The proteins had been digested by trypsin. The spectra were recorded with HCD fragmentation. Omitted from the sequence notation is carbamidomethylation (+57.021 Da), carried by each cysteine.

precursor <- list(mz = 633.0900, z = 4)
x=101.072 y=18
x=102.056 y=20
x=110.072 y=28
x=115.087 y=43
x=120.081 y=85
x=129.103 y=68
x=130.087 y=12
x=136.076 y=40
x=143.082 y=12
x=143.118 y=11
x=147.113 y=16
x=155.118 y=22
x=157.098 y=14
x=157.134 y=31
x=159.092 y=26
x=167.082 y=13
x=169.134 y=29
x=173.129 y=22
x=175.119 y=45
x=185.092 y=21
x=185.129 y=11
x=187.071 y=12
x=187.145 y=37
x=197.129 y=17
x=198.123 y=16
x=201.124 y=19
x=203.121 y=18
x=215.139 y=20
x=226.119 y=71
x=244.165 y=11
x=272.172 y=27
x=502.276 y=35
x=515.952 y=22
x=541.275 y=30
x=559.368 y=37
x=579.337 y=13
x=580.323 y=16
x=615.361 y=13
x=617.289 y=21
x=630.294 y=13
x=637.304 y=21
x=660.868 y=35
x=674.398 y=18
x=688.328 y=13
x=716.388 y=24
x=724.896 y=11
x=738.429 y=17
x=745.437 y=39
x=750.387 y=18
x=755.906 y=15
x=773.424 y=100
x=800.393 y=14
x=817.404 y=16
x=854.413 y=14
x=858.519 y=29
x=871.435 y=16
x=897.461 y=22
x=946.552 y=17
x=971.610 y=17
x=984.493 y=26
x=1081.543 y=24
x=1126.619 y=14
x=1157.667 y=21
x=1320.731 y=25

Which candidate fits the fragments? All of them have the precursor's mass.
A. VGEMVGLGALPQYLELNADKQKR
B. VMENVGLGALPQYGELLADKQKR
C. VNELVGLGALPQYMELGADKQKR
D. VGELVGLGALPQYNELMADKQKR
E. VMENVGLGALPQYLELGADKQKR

Result: B, VMENVGLGALPQYGELLADKQKR. Tally of matched b and y ions: 5 for A, 16 for B, 4 for C, 5 for D and 14 for E.

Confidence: fairly confident
Peak assignments: 101.072 (immonium Q) | 102.056 (immonium E) | 136.076 (immonium Y) | 175.119 (y1) | 203.121 (a2) | 515.952 (y13+++) | 559.368 (y4) | 579.337 (y10++) | 630.294 (b6) | 660.868 (y11++) | 674.398 (y5) | 688.328 (PQYGEL internal) | 716.388 (y12-NH3++) | 724.896 (y12++) | 745.437 (y6) | 773.424 (y13++) | 800.393 (b8) | 854.413 (b9-NH3) | 858.519 (y7) | 871.435 (b9) | 971.610 (y8) | 1157.667 (y10) | 1320.731 (y11)